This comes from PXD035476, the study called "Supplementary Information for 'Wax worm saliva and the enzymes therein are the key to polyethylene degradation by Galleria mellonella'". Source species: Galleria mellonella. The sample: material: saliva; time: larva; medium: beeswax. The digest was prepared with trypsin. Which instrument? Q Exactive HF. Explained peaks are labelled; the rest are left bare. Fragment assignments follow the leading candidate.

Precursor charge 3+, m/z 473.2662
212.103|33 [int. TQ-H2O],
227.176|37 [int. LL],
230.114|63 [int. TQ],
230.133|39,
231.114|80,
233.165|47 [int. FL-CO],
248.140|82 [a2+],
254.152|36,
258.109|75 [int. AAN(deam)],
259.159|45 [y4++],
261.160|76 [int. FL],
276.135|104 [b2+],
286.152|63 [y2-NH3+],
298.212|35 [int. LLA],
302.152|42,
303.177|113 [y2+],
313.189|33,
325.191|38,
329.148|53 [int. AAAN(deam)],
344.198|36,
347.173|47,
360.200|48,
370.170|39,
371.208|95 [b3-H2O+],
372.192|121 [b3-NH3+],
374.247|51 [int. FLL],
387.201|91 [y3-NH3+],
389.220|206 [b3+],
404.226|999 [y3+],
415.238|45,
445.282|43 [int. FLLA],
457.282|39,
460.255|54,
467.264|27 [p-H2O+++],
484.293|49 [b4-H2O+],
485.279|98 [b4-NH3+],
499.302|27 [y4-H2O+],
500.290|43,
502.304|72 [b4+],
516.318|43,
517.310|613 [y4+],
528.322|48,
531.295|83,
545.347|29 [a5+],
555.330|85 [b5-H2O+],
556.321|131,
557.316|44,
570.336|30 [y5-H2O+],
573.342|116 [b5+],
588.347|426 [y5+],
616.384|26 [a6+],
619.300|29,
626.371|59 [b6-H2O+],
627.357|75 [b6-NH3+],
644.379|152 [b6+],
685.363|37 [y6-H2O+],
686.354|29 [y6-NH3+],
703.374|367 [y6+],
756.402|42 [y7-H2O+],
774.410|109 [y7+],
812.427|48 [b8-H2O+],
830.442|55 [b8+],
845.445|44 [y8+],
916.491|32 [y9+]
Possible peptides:
1. QFLLAAAN(deam)AITQR (confidence 99%)
Modified residues: deamidation on N8 | Molecular formula: C63H104N18O19 | Monoisotopic mass: 1416.7725 Da | Precursor mass error: +3.0 ppm | Share of listed intensity explained: 84% | Bond coverage: 10 of 12